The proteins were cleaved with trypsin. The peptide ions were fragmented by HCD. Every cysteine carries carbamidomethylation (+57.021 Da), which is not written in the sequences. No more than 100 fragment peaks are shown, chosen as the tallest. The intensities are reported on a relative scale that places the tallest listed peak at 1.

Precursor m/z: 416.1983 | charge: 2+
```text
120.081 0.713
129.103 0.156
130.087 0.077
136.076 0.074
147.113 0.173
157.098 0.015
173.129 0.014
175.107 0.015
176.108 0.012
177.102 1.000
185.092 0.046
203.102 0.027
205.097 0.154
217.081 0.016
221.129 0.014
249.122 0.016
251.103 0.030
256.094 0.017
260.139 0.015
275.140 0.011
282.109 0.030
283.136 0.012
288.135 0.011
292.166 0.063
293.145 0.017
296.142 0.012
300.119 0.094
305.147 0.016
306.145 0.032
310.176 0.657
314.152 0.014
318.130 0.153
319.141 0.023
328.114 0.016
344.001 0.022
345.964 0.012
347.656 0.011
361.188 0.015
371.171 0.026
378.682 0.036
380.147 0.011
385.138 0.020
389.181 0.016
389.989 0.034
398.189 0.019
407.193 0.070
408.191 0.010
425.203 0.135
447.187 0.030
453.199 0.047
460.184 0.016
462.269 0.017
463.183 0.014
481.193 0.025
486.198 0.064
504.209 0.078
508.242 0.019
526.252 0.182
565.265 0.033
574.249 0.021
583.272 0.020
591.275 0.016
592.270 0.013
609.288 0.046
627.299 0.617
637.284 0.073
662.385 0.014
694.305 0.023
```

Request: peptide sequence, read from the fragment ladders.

Precursor neutral mass is 830.382 Da (m/z 416.1983, charge state 2+).

We read the y series from the C-terminus, starting from water plus a proton (19.018):
y1 147.113: +128.095 = K
y2 310.176: +163.063 = Y
y3 425.203: +115.027 = possibly D
y4 526.252: +101.049 = T
y5 627.299: +101.047 = T
Whole peptide (MH+) minus the last y ion: 204.09 = a gap (could be F + G, in either order)

The b series goes from the N-terminus, and its starting value is a proton (1.007):
b2 205.097: +204.090 = a gap (could be F + G, in either order)
b3 306.145: +101.048 = T
b4 407.193: +101.048 = T
Final b -> MH+ less water: 406.19 = an open gap

Combined: [gap 204.090]TT[gap 115.027]YK. These steps give only the mass of each gap.

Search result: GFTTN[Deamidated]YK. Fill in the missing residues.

204.090 = GF (calculated 204.090)
115.027 = N[Deamidated] (calculated 115.027)
Total: 830.381 Da calculated, 830.382 Da from the precursor.

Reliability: firm
Labelled peaks:
imm F: 120.08
y1-18: 129.10
y1-17: 130.09
imm Y: 136.08
y1: 147.11
int(TT-28): 175.11
a2: 177.10
int(TT-18): 185.09
int(TT): 203.10
b2: 205.10
int(TN[Deamidated]): 217.08
int(FT-28): 221.13
int(FT): 249.12
b3-18: 288.14
y2-18: 292.17
int(TTN[Deamidated]-18): 300.12
y5-18(2+): 305.15
b3: 306.15
y2: 310.18
y5(2+): 314.15
int(TTN[Deamidated]): 318.13
y6-18(2+): 378.68
int(TN[Deamidated]Y): 380.15
b4-18: 389.18
b4: 407.19
y3: 425.20
int(TTN[Deamidated]Y): 481.19
b5-18: 504.21
y4-18: 508.24
y4: 526.25
y5-18: 609.29
y5: 627.30